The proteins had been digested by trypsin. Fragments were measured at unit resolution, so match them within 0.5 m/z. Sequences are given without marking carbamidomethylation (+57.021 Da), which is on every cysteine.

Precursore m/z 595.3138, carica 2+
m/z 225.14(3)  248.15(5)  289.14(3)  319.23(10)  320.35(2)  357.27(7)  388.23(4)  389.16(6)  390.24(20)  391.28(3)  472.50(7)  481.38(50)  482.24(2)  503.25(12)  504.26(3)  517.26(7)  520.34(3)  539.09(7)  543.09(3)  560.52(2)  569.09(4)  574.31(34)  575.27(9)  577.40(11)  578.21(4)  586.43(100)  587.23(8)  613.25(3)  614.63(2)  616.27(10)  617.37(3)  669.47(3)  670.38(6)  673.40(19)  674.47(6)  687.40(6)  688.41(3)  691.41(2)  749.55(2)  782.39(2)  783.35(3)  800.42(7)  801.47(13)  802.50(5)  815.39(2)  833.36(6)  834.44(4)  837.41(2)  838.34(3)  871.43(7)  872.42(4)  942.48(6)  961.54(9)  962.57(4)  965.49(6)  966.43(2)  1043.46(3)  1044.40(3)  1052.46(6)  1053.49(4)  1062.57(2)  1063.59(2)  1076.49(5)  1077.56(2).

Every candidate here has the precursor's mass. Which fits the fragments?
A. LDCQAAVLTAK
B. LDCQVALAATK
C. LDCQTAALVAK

Answer: B

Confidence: confident
Matched peaks: y2 (248.15) | y3 (319.23) | b3 (389.16) | y4 (390.24) | y4 13C (391.28) | y9^2+ (481.38) | y5 (503.25) | y5 13C (504.26) | b4 (517.26) | y6 (574.31) | y6 13C (575.27) | parent-H2O^2+ (586.43) | b5 (616.27) | b5 13C (617.37) | b6-NH3 (670.38) | y7 (673.40) | y7 13C (674.47) | b6 (687.40) | b6 13C (688.41) | b7-H2O (782.39) | b7-NH3 (783.35) | b7 (800.42) | y8 (801.47) | y8 13C (802.50) | b8 (871.43) | b8 13C (872.42) | b9 (942.48) | y9 (961.54) | y9 13C (962.57) | b10 (1043.46) | b10 13C (1044.40) | y10 (1076.49) | y10 13C (1077.56)